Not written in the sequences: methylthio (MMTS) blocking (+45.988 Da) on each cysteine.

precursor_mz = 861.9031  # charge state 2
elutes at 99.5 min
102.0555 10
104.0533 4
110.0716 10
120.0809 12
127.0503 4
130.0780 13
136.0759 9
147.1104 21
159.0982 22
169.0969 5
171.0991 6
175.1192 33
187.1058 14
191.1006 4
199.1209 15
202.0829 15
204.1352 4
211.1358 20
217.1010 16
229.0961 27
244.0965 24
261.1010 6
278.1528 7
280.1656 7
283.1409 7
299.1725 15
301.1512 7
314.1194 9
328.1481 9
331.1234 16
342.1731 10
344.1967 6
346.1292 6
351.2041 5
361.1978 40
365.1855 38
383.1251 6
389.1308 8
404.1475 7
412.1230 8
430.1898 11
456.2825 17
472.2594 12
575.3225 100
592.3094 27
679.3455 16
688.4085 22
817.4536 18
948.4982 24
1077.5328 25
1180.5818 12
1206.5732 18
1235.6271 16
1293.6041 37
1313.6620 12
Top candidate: VSNESEEMELPISMK - 99%
Modifications: none; Monoisotopic mass: 1721.7852 Da; Precursor error: +3.7 ppm; Share of listed intensity explained: 46%; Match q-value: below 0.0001
What each peak is: 102.0555 [imm. E] | 104.0533 [imm. M] | 147.1104 [y1] | 169.0969 [b2-H2O] | 187.1058 [b2] | 202.0829 [int(SN)] | 278.1528 [y2] | 283.1409 [b3-H2O] | 301.1512 [b3] | 331.1234 [int(SNE)] | 365.1855 [y3] | 430.1898 [b4] | 575.3225 [y5] | 688.4085 [y6] | 817.4536 [y7] | 948.4982 [y8] | 1077.5328 [y9] | 1206.5732 [y10] | 1293.6041 [y11]

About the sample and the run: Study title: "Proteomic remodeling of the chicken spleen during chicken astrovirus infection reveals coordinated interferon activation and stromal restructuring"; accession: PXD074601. Sample origin: Gallus gallus. Experimental condition: strain: specific-pathogen-free White Leghorn; material: spleen; time: 4 days post-infection. The proteins had been digested by trypsin. The instrument in this experiment was Q Exactive.